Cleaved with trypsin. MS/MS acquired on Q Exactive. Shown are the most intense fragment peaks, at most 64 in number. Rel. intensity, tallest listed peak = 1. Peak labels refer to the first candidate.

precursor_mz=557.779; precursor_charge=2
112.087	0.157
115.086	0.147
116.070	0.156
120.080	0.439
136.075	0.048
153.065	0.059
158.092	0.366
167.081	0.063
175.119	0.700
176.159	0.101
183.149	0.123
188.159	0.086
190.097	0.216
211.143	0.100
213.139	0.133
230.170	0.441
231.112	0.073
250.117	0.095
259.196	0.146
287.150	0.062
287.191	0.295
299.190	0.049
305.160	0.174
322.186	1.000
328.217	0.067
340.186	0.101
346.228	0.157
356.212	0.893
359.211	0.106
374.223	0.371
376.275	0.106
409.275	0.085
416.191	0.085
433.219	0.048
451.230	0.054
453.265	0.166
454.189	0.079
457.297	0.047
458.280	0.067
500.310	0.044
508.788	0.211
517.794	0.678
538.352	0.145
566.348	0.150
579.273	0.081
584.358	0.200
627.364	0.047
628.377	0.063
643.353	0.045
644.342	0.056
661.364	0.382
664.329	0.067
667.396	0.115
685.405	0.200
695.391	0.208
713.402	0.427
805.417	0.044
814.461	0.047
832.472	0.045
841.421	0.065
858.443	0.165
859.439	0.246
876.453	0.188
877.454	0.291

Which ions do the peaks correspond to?
imm. R-NH3 (112.087); imm. F (120.080); y1-NH3 (158.092); y1 (175.119); internal PL-CO (183.149); internal PL (211.143); tag ion (230.170); a1 (259.196); b1 (287.191); y2-NH3 (305.160); y2 (322.186); internal PLE (340.186); b2-H3PO4 (356.212); y3-H2O (433.219); y3 (451.230); b3-H3PO4 (453.265); b2 (454.189); p-H3PO4++ (508.788); b4-H3PO4 (566.348); y5-H2O (643.353); y5-NH3 (644.342); y5 (661.364); b4 (664.329); b5-H3PO4 (695.391)

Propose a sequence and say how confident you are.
{"[TMT6plex]-GS[Phospho]PLEFR": 0.99}

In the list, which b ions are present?
b1, b2 and b4.